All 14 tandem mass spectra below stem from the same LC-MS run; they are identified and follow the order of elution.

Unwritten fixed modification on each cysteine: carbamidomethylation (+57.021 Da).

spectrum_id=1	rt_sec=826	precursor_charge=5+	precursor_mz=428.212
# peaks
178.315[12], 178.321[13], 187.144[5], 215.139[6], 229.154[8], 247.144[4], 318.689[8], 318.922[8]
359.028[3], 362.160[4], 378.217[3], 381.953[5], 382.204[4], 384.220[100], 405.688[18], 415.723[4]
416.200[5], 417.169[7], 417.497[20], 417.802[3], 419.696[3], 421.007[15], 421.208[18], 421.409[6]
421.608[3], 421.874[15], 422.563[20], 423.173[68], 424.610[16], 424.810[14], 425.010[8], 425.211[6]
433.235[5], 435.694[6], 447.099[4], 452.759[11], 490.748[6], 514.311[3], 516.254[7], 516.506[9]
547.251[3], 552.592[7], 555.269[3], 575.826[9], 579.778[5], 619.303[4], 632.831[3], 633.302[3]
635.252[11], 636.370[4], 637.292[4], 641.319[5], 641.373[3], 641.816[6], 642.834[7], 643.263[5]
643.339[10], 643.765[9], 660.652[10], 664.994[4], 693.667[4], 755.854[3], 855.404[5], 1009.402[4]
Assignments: 415.723 y6^2; 552.592 y14^3; 579.778 z9^2; 637.292 z10^2; 547.251 z14^3; 433.235 c8^2; 490.748 c9^2; 555.269 c10^2; 619.303 c11^2; 755.854 c13^2; 855.404 c15^2; 660.652 c17^3; 424.610 precursor-H2O^5; 424.810 precursor-NH3^5; 425.010 precursor-NH3^5 M+1; 425.211 precursor-NH3^5 M+2
Ranked matches: {"ERPVATGHDEQSWAQNRR": "90%"}

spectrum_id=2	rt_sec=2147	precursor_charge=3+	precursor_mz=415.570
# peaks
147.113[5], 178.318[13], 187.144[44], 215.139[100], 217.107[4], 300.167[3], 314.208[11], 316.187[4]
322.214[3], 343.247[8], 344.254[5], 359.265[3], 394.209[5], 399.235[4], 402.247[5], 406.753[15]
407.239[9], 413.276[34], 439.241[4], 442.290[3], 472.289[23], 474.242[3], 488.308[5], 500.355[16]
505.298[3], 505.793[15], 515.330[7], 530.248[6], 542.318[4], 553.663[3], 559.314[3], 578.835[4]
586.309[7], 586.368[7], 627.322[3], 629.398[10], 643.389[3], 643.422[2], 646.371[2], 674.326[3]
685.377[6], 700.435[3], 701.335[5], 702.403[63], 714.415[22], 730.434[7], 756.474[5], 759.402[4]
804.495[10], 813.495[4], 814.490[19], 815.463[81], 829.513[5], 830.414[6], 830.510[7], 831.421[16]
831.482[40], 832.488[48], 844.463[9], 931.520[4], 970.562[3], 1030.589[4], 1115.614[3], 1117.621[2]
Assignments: 147.113 y1; 505.298 y5; 402.247 z4; 627.322 b6; 474.242 c4; 844.463 c8; 1115.614 c11; 314.208 y3-NH3
Ranked matches: {"GRNEGILSSALK": "90%"}
Probably co-isolated: TLEEIVK [z=2] - 215.139 b2; 359.265 y3; 488.308 y4; 586.309 b5; 685.377 b6; 730.434 y6

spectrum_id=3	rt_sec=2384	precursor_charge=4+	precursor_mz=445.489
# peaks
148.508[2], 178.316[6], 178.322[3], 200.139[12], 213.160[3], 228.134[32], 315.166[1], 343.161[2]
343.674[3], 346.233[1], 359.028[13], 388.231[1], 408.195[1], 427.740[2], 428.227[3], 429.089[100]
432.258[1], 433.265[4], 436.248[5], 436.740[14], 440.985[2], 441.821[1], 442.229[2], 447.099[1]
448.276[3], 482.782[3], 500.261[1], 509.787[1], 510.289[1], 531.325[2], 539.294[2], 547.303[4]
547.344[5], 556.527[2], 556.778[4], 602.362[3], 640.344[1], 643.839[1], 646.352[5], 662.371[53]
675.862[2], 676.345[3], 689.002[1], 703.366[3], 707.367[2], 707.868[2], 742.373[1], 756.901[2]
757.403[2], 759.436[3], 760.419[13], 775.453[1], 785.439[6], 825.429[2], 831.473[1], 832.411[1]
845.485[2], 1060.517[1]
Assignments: 482.782 y8^2; 547.303 y9^2; 640.344 y10^2; 675.862 y11^2; 539.294 z9^2; 500.261 b4; 343.674 b5^2; 408.195 b6^2; 703.366 c5; 832.411 c6; 1060.517 c8; 707.367 c11^2; 756.901 c12^2; 825.429 c13^2; 440.985 precursor-H2O^4; 707.868 c11^2 M+1; 757.403 c12^2 M+1
Ranked matches: {"KNWAWEEVKPQVHK": "90%"}
Probably co-isolated: NLDVSTLK [z=2] - 228.134 b2; 343.161 b3; 442.229 b4; 448.276 y4; 547.344 y5; 662.371 y6; 775.453 y7

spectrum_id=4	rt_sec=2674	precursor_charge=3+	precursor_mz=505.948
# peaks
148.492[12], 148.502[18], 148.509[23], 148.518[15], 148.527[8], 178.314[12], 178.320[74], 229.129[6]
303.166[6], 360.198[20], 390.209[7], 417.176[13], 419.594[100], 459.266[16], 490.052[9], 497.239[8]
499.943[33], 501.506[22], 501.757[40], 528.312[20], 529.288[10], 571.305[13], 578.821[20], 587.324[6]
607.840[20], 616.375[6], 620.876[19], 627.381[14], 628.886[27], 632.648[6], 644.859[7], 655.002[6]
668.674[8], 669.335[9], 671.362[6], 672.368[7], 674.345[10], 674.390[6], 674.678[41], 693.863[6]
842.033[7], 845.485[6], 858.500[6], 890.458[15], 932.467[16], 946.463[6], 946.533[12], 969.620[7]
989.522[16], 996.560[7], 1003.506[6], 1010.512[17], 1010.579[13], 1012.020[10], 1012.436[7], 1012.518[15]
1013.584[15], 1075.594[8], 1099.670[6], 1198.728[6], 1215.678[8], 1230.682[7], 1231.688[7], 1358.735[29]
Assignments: 360.198 y3; 459.266 y4; 587.324 y5; 1230.682 y11; 571.305 z5; 890.458 z8; 989.522 z9; 607.840 z11^2; 693.863 z13^2; 529.288 b10^2; 578.821 b11^2; 671.362 b13^2; 303.166 c3; 528.312 c5; 627.381 c6; 845.485 c8; 946.533 c9; 1358.735 c13; 1215.678 z11+H; 499.943 precursor-H2O^3; 1231.688 y11 M+1
Ranked matches: {"LDGKPVFATQVGQR": "99%"}

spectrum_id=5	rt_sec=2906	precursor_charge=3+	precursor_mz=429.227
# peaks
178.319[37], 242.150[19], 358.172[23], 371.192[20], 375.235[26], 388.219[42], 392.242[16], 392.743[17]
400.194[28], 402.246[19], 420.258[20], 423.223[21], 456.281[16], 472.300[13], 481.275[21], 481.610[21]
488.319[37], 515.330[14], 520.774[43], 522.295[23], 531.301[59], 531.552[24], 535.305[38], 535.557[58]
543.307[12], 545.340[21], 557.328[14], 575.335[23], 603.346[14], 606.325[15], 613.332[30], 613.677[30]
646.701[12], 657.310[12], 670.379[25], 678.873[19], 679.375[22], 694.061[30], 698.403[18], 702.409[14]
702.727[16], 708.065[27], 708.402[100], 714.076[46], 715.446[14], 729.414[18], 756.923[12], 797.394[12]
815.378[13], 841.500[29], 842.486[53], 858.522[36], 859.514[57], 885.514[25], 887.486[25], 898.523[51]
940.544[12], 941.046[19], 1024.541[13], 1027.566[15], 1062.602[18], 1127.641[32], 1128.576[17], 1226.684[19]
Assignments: 375.235 y3; 488.319 y4; 545.340 y5; 472.300 z4; 887.486 z8; 1024.541 z9; 400.194 c4; 657.310 c6; 815.378 c8; 1128.576 c11; 423.223 precursor-H2O^3
Ranked matches: {"SSAHAWTGLSLR": "90%"}

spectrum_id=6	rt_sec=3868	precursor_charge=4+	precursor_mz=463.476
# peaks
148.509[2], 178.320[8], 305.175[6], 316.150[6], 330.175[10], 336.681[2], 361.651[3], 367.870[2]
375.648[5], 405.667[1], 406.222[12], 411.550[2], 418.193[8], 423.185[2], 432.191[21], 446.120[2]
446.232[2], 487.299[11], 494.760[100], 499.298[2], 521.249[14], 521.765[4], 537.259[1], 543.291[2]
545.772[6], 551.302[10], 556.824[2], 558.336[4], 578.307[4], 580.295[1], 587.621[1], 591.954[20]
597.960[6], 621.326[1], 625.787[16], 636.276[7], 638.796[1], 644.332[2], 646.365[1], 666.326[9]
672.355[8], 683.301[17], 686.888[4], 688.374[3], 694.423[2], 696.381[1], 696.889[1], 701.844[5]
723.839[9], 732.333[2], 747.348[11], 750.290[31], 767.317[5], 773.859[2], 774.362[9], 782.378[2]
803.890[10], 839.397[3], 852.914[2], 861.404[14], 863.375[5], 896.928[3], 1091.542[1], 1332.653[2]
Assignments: 446.232 y7^2; 494.760 y8^2; 330.175 y8^3; 551.302 y9^2; 367.870 y9^3; 411.550 y10^3; 782.378 y13^2; 487.299 z4; 543.291 z9^2; 666.326 z11^2; 723.839 z12^2; 774.362 z13^2; 750.290 b6; 375.648 b6^2; 863.375 b7; 432.191 b7^2; 537.259 b9^2; 305.175 c2; 406.222 c3; 521.249 c4; 636.276 c5; 767.317 c6; 545.772 c9^2; 625.787 c10^2; 683.301 c11^2; 747.348 c12^2; 803.890 c13^2; 861.404 c14^2; 773.859 y13-NH3^2; 1332.653 z11+H; 423.185 b7-H2O^2
Ranked matches: {"MRTDDMLPICDKLDK": "99%"}

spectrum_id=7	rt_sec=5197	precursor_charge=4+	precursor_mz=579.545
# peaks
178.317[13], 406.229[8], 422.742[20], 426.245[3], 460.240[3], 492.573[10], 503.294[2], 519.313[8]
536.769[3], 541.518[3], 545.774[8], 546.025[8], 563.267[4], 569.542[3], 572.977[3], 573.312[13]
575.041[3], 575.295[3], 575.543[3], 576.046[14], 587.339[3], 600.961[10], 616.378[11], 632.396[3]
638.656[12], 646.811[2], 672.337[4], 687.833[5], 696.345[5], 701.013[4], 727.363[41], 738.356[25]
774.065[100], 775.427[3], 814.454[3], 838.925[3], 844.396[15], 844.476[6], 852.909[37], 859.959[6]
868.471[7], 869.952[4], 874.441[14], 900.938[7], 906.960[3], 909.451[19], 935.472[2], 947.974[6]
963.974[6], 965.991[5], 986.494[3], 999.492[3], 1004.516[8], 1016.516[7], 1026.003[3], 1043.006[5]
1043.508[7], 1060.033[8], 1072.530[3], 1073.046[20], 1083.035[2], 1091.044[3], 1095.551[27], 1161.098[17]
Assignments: 701.013 y19^3; 963.974 z17^2; 999.492 z18^2; 1043.006 z19^2; 775.427 c8; 986.494 c18^2; 696.345 c19^3; 646.811 y11-NH3^2; 575.041 precursor-H2O^4; 575.295 precursor-H2O^4 M+1; 575.543 precursor-H2O^4 M+2; 1043.508 z19^2 M+1
Ranked matches: {"LTSADKAATFIEVCGDKFDVK": "90%"}

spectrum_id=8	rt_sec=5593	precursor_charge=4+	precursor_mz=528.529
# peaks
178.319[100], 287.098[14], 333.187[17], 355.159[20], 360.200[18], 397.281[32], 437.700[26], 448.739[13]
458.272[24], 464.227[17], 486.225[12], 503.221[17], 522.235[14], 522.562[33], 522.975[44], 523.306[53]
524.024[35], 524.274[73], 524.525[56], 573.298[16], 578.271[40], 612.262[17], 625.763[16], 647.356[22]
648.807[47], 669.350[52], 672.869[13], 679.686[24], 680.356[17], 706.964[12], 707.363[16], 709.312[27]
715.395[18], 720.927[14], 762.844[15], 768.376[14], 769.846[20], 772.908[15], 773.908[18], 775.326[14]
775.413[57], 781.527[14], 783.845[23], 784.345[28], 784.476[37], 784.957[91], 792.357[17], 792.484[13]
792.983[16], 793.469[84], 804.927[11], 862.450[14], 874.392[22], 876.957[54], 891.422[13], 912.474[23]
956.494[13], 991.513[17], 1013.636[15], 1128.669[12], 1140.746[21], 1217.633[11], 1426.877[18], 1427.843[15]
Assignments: 360.200 z4; 768.376 z8; 448.739 z9^2; 669.350 z13^2; 804.927 z16^2; 775.413 c7; 672.869 c12^2; 772.908 c14^2; 876.957 c16^2; 991.513 c19^2; 524.024 precursor-H2O^4; 524.274 precursor-NH3^4; 524.525 precursor-NH3^4 M+1
Ranked matches: {"QMLNALSDVLNKAEAHASAK": "90%"}

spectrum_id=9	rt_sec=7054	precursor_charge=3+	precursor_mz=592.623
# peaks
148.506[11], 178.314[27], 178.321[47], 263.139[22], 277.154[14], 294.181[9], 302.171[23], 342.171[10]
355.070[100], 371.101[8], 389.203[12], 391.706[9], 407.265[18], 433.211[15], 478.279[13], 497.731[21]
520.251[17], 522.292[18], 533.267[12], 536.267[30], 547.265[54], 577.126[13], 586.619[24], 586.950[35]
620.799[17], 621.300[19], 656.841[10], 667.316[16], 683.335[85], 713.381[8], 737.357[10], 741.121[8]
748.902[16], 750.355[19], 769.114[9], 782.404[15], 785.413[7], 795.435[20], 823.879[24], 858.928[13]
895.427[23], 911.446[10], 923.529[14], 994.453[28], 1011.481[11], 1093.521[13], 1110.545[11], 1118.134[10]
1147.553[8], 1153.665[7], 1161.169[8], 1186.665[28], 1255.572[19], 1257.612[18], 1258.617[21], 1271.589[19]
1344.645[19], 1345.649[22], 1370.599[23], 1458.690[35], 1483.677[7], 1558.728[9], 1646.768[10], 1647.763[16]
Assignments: 536.267 y5; 683.335 y6; 342.171 y6^2; 782.404 y7; 391.706 y7^2; 911.446 y8; 1271.589 y11; 750.355 y13^2; 520.251 z5; 667.316 z6; 895.427 z8; 1255.572 z11; 1370.599 z12; 1483.677 z13; 823.879 z14^2; 277.154 b2; 737.357 b6; 994.453 b8; 1093.521 b9; 294.181 c2; 407.265 c3; 522.292 c4; 1011.481 c8; 1110.545 c9; 1257.612 c10; 1344.645 c11; 1458.690 c12; 1646.768 c14; 1647.763 z14+H; 1558.728 c13-H; 586.619 precursor-H2O^3; 586.950 precursor-NH3^3; 1258.617 c10 M+1; 1345.649 c11 M+1
Ranked matches: {"LYLDTMQEVFSNTSK": "99%"}

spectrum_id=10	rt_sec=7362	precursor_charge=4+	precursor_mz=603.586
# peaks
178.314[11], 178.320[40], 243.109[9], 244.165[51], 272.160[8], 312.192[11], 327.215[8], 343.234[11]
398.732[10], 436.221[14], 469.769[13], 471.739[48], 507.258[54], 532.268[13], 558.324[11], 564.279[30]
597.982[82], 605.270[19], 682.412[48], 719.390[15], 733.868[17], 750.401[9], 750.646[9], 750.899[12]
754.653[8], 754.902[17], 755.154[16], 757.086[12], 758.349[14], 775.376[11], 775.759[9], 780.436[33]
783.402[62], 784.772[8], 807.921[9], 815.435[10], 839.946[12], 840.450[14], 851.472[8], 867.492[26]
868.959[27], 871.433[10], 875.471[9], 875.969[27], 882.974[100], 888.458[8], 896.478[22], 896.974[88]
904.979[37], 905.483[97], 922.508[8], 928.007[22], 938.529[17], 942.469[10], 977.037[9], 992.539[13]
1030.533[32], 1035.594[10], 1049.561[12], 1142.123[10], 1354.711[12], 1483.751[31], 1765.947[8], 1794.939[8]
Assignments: 719.390 y19^3; 757.086 y20^3; 558.324 c6; 992.539 c18^2; 1049.561 c19^2
Ranked matches: {"AALGIDKIDSWDTILKPENLAK": "90%"}
Probably co-isolated: NQVMDGLLAANPIEVPK [z=3] - 243.109 b2; 244.165 y2; 343.234 y3; 682.412 y6; 758.349 b7; 867.492 y8; 871.433 b8; 938.529 y9; 942.469 b9

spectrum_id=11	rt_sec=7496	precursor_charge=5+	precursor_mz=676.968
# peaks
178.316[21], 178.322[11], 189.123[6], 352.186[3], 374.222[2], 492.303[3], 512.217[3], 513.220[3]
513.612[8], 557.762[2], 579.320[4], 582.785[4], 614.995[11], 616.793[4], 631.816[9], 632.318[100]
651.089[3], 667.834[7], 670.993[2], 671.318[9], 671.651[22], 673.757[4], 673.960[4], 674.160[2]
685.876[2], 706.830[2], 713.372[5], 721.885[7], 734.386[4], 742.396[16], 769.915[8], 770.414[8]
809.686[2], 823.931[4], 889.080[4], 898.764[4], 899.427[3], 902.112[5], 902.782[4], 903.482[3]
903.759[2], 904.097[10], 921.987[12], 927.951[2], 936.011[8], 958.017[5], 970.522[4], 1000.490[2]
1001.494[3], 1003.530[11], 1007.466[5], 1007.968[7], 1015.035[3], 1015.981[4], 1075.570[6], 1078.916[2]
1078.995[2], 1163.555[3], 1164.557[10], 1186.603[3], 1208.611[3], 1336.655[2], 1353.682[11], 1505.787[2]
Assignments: 492.303 y8^2; 742.396 y12^2; 823.931 y13^2; 921.987 y15^2; 614.995 y15^3; 734.386 z12^2; 970.522 z16^2; 1003.530 z25^3; 713.372 b12^2; 769.915 b13^2; 513.612 b13^3; 374.222 c3; 721.885 c12^2; 958.017 c16^2; 1015.035 c17^2; 770.414 b13^2 M+1
Ranked matches: {"MKPYPIHCVSIVIPVYNEQESLPELLRR": "90%"}

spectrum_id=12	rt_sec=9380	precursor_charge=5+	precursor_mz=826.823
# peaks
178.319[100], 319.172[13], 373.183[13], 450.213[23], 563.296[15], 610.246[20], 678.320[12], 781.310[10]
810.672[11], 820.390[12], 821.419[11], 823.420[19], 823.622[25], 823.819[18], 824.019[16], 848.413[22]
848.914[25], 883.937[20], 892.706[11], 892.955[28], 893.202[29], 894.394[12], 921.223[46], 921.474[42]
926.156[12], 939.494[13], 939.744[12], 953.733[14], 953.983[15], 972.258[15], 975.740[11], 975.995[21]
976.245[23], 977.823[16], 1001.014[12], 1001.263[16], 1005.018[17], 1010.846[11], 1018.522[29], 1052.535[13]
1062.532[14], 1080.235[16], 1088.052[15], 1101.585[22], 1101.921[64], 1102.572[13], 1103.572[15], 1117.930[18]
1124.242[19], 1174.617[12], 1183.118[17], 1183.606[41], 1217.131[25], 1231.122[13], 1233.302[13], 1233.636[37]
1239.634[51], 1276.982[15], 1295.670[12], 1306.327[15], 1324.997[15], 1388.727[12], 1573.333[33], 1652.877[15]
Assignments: 319.172 y3; 450.213 y4; 563.296 y5; 1652.877 y15; 1102.572 z10; 1183.118 z21^2; 1388.727 z25^2; 926.156 z25^3; 1174.617 z32^3; 610.246 c5; 781.310 c7; 894.394 c8; 678.320 c12^2; 848.413 c15^2; 883.937 c16^2; 1062.532 c19^2; 1183.606 c21^2; 1124.242 c30^3; 1233.302 c33^3; 1276.982 c34^3; 1324.997 c36^3; 939.494 y17-NH3^2; 1103.572 z10+H; 823.420 precursor-NH3^5; 823.622 precursor-NH3^5 M+1; 823.819 precursor-NH3^5 M+2; 824.019 precursor-NH3^5 M+3; 848.914 c15^2 M+1; 1233.636 c33^3 M+1
Ranked matches: {"DDFSQNGLHPQVRPSALPFEIEGQHLVLIDDVLMSGR": "90%"}

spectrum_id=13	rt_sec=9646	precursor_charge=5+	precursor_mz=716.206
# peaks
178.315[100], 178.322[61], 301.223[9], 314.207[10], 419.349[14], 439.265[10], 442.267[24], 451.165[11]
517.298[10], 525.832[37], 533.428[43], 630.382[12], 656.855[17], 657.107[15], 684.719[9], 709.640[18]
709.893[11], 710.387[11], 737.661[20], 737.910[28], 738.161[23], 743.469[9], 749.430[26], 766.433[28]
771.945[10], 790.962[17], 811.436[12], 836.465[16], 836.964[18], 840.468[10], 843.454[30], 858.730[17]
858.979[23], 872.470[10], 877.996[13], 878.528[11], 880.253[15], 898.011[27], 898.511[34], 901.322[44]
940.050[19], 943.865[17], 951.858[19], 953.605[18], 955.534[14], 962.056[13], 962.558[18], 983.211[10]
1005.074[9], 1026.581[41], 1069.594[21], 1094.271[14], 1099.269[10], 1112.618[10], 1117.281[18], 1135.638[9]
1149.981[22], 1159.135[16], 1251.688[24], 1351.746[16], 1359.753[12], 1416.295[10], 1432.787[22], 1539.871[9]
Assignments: 517.298 y4; 630.382 y5; 743.469 y6; 953.605 y8; 525.832 y9^2; 771.945 y13^2; 836.465 y14^2; 943.865 z24^3; 983.211 b26^3; 301.223 c3; 749.430 c7; 439.265 c8^2; 790.962 c14^2; 898.011 c16^2; 962.056 c17^2; 1026.581 c18^2; 684.719 c18^3; 1069.594 c28^3; 1149.981 c30^3; 442.267 int(LSQL); 836.964 y14^2 M+1; 898.511 c16^2 M+1; 962.558 c17^2 M+1
Ranked matches: {"VIAVPHDKLSQLYVDVKEYTDLPPLLLEQIK": "90%"}

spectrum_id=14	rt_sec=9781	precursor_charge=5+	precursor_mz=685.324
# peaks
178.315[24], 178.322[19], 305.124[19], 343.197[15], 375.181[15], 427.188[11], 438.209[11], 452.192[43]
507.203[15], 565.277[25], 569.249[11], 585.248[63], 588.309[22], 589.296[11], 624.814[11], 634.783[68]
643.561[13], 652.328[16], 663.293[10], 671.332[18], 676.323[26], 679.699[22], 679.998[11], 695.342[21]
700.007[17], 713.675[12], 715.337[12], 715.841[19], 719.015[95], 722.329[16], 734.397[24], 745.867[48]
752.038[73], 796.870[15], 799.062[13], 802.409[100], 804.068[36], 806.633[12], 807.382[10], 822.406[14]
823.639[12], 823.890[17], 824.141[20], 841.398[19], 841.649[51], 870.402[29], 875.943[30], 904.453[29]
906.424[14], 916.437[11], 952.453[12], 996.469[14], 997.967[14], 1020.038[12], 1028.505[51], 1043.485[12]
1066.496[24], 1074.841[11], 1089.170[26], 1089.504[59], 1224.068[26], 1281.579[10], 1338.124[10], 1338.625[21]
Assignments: 676.323 y17^3; 700.007 y18^3; 719.015 y19^3; 752.038 y20^3; 804.068 y22^3; 375.181 z6^2; 589.296 z10^2; 715.337 z12^2; 796.870 z13^2; 713.675 z19^3; 952.453 z26^3; 722.329 b7; 427.188 b8^2; 507.203 b9^2; 585.248 b11^2; 634.783 b12^2; 663.293 b13^2; 438.209 c4; 569.249 c5; 870.402 c8; 807.382 c16^2; 916.437 c18^2; 997.967 c19^2; 1066.496 c20^2; 1224.068 c23^2; 1281.579 c24^2; 1338.124 c25^2; 1043.485 c29^3; 1089.170 c30^3; 343.197 int(ALSA); 715.841 z12^2 M+1; 1089.504 c30^3 M+1; 1338.625 c25^2 M+1
Ranked matches: {"DAHPMAVMCGVVGALSAFYHDSLDINNPQHR": "99%"}

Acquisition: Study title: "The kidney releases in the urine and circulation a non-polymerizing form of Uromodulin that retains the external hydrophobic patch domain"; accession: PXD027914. Sample conditions: organism: Homo sapiens; method: Orbitrap Fusion Lumos, trypsin digest, EThcD. Protease: trypsin. MS/MS fragmentation: EThcD.